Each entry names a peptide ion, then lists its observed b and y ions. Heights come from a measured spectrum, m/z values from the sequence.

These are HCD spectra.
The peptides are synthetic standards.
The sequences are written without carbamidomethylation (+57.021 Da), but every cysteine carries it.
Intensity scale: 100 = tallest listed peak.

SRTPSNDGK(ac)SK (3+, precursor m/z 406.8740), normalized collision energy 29
147.1128	55	y1
234.1448	54	y2
244.1404	25	b2
288.6530	5	y5++
345.1881	100	b3
389.1905	6	y7++
404.2504	22	y3
461.2718	68	y4
529.2729	40	b5
566.2913	14	y10++
576.2988	53	y5
690.3417	25	y6
815.3642	8	b8

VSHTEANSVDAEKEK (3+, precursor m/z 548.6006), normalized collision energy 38
147.1128	8	y1
187.1077	7	b2
276.1554	10	y2
302.6687	5	y5++
313.1506	2	b6++
324.1666	11	b3
360.1821	7	y6++
370.1721	5	b7++
404.2504	26	y3
409.7163	2	y7++
413.6881	6	b8++
425.2143	7	b4
453.2324	2	y8++
533.2930	13	y4
554.2569	13	b5
556.2543	2	b11++
604.3301	33	y5
610.2937	1	y11++
625.2940	24	b6
660.8175	1	y12++
719.3570	100	y6
729.3470	3	y13++
739.3369	19	b7
818.4254	11	y7
826.3690	22	b8
905.4575	7	y8
1019.5004	2	y9
1090.5375	2	y10
1320.6278	2	y12

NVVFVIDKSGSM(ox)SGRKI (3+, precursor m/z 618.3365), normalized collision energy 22
132.1019	1	y1
214.1186	50	b2
313.1870	31	b3
460.2554	8	b4
469.7398	1	y9++
533.7873	6	y10++
559.3239	5	b5
560.3515	2	y5
591.3008	9	y11++
647.8428	27	y12++
697.3770	32	y13++
770.9113	84	y14++
787.4349	1	b7
820.4454	100	y15++

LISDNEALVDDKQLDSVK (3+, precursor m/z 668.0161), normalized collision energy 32
147.1128	17	y1
227.1754	34	b2
246.1812	6	y2
314.2074	3	b3
333.2133	22	y3
448.2402	11	y4
466.7560	4	y8++
524.2695	4	y9++
561.3243	10	y5
573.8037	5	y10++
665.8643	14	y12++
689.3828	8	y6
730.3856	5	y13++
743.3570	1	b7
787.4070	13	y14++
817.4778	12	y7
844.9205	8	y15++
888.4365	100	y16++
928.4678	1	b17++
932.5048	13	y8
944.9786	10	y17++
1047.5317	36	y9
1146.6001	35	y10
1259.6842	19	y11
1330.7213	13	y12

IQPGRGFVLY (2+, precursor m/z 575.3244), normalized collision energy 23
182.0812	4	y1
242.1499	46	b2
295.1652	7	y2
428.2454	3	b8++
454.7531	29	y8++
484.7874	8	b9++
518.7823	2	y9++
855.4835	9	b8
908.4988	100	y8
968.5676	3	b9

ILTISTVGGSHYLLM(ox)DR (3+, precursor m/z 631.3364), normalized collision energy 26
175.1190	3	y1
227.1754	27	b2
328.2231	10	b3
482.2395	1	y7++
554.2662	2	y9++
582.7770	7	y10++
632.3112	9	y11++
663.3494	3	y5
682.8350	12	y12++
726.3510	54	y13++
782.8931	23	y14++
801.9316	7	b15++
826.4128	4	y6
833.4169	100	y15++
889.9589	14	y16++
963.4717	2	y7
1050.5037	2	y8
1107.5251	1	y9
1164.5466	7	y10
1263.6150	2	y11
1451.6947	1	y13

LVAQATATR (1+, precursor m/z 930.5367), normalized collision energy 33
175.1190	100	y1
213.1598	35	b2
276.1666	13	y2
284.1969	30	b3
347.2037	20	y3
412.2554	37	b4
448.2514	19	y4
483.2926	37	b5
519.2885	27	y5
584.3402	21	b6
718.3842	21	y7

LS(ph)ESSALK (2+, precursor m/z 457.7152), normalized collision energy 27
147.1128	51	y1
260.1969	36	y2
281.0897	26	b2
331.2340	18	y3
418.2660	26	y4
505.2980	99	y5
634.3406	80	y6
801.3390	100	y7